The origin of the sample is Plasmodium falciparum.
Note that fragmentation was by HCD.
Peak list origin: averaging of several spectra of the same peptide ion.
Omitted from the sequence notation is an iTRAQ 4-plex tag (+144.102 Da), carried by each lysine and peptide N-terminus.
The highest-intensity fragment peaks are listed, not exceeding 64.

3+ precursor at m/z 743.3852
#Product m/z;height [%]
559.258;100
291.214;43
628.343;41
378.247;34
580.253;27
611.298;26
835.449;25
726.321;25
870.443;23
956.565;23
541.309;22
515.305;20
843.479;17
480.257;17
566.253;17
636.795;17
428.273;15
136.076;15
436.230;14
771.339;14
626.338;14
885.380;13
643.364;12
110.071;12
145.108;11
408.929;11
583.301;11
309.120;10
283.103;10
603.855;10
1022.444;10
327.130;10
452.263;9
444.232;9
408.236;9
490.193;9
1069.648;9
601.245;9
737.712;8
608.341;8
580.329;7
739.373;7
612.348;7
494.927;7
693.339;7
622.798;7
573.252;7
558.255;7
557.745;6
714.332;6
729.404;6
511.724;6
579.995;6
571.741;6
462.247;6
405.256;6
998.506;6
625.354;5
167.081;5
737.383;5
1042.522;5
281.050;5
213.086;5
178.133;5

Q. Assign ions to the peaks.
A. 291.214 y1 | 428.273 y2 | 515.305 y3 | 643.364 y4 | 843.479 y6 | 956.565 y7 | 1069.648 y8 | 603.855 y9^2+ | 729.404 y11^2+ | 835.449 y13^2+ | 444.232 b3 | 559.258 b4 | 771.339 b6 | 885.380 b7 | 1022.444 b8 | 511.724 b8^2+ | 580.253 b9^2+ | 636.795 b10^2+ | 693.339 b11^2+ | 625.354 y4-H2O | 626.338 y4-NH3 | 571.741 b9-NH3^2+ | 737.383 prec-H2O^3+ | 737.712 prec-NH3^3+ | 213.086 internal DP | 327.130 internal NDP | 601.245 internal PDNHH | 714.332 internal PDNHHI | 110.071 immonium H | 145.108 intact tag

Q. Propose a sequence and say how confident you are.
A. {"NANDPDNHHILSIQSHK": "firm"}

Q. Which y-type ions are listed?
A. y1, y2, y3, y4, y6, y7, y8, y9, y11 and y13.

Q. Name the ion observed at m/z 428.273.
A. Ion y2 is the peak at m/z 428.273: the last 2 residues (HK), charge 1+.